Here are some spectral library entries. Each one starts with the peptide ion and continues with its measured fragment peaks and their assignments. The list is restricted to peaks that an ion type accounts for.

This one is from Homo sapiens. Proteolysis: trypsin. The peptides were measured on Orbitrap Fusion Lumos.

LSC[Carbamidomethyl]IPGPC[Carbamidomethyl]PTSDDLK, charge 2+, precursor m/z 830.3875
147.113(5) <y1>
173.128(4) <a2>
201.123(7) <b2>
248.070(6) <internal-SC[Carbamidomethyl]>
252.134(21) <internal-PGP>
260.197(6) <y2>
343.143(45) <b3-H2O>
361.154(25) <b3>
516.195(7) <internal-PTSDD>
516.740(7) <y9++>
593.776(16) <y11++>
775.383(20) <y7>
1032.460(13) <y9>
1089.488(12) <y10>
1168.522(7) <y11-H2O>
1186.540(100) <y11>
Match probability: 0.99